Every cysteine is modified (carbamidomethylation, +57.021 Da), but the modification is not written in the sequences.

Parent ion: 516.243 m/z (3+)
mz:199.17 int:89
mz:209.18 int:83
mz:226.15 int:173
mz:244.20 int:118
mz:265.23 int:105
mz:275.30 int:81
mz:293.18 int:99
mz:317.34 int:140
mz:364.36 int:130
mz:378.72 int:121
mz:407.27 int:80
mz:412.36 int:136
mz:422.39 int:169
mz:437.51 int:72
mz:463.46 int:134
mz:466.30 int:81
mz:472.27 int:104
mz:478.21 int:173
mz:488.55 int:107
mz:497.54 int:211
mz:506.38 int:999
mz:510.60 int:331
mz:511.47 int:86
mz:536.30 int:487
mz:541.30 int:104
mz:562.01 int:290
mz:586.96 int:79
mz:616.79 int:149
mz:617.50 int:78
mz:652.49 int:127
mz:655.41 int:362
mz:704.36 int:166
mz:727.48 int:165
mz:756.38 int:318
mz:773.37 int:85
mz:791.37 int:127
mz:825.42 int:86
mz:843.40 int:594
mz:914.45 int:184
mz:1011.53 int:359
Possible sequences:
1. DKYEPASTNEHGAK | 99%
Cleavages seen: 11 of 13; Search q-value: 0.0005; From protein: Sodium/potassium-transporting ATPase subunit alpha (ATP1A1, A0ABM5FQV5); Position in protein: 8-21; Organism: Pogona vitticeps
Assignments:
mz:199.17 int:89 = ?
mz:209.18 int:83 = ?
mz:226.15 int:173 = b2-H2O
mz:244.20 int:118 = b2
mz:265.23 int:105 = ?
mz:275.30 int:81 = y3
mz:293.18 int:99 = ?
mz:317.34 int:140 = b5 2+
mz:364.36 int:130 = ?
mz:378.72 int:121 = y7 2+
mz:407.27 int:80 = b3
mz:412.36 int:136 = y4
mz:422.39 int:169 = y8 2+
mz:437.51 int:72 = ?
mz:463.46 int:134 = ?
mz:466.30 int:81 = ?
mz:472.27 int:104 = ?
mz:478.21 int:173 = y13 3+
mz:488.55 int:107 = ?
mz:497.54 int:211 = ?
mz:506.38 int:999 = y10 2+
mz:510.60 int:331 = prec-H2O 3+
mz:511.47 int:86 = ?
mz:536.30 int:487 = b4
mz:541.30 int:104 = y5
mz:562.01 int:290 = y11-H2O 2+
mz:586.96 int:79 = ?
mz:616.79 int:149 = ?
mz:617.50 int:78 = ?
mz:652.49 int:127 = y12 2+
mz:655.41 int:362 = y6
mz:704.36 int:166 = b6
mz:727.48 int:165 = ?
mz:756.38 int:318 = y7
mz:773.37 int:85 = b7-H2O
mz:791.37 int:127 = b7
mz:825.42 int:86 = y8-H2O
mz:843.40 int:594 = y8
mz:914.45 int:184 = y9
mz:1011.53 int:359 = y10

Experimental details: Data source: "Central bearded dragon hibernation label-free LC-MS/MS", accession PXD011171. Organism(s): Pogona vitticeps. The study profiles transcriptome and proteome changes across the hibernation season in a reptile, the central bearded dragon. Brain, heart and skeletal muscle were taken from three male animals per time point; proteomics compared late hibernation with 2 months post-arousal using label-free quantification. Digested with trypsin. Instrument used: Orbitrap Fusion Lumos. Fragments were measured at unit resolution, so match them within 0.5 m/z.